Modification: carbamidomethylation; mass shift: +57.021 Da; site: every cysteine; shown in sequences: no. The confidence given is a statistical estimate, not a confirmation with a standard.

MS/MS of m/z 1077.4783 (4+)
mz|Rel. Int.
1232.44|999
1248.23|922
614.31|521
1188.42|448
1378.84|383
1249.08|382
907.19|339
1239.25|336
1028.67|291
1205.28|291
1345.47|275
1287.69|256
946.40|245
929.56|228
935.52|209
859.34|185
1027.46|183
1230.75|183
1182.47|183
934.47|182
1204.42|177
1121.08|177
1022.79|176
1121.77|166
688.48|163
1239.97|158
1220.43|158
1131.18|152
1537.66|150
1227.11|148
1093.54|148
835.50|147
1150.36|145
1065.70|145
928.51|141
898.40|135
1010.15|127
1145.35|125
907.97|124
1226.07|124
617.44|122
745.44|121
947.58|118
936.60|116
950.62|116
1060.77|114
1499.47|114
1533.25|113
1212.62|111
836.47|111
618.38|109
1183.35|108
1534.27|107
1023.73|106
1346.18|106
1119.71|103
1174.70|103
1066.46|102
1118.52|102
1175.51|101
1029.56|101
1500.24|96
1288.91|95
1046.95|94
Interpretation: AHDDVADRNYGDETEEDSQLFSPPPPLSMFSNMPDQVR [0.90]
Calculated monoisotopic mass: 4305.8855 Da; Precursor error: -0.3 ppm; Backbone bonds with an ion: 8 of 37; Measured neutral mass: 4305.884 Da; Residues the ladder does not order: A1-L20, P23-M29, P34-R38
Peaks accounted for:
  614.31 y5
  745.44 y6
  859.34 y7
  946.40 y8
  1093.54 y9
  907.19 y16²⁺
  950.62 y17²⁺
  1131.18 b20²⁺
  1204.42 b21²⁺
  1248.23 b22²⁺
  1239.25 b22-H2O²⁺
  1287.69 b23-H2O²⁺
  1533.25 b28-H2O²⁺
  1188.42 y21²⁺ or b32³⁺
  1345.47 b36³⁺ or b24²⁺
  947.58 y8 isotope

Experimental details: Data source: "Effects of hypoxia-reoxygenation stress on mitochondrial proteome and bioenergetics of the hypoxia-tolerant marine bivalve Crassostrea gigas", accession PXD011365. The sample originates from Magallana gigas. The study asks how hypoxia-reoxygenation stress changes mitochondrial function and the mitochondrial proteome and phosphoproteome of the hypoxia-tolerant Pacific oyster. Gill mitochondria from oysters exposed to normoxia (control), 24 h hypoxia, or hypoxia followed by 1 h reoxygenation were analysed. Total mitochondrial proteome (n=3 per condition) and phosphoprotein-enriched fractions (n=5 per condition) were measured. Sample details: material: gill mitochondria; extract: phosphoprotein-enriched mitochondrial proteins. Protein cleavage by trypsin. The fragment scans are low resolution (about ±0.5 m/z).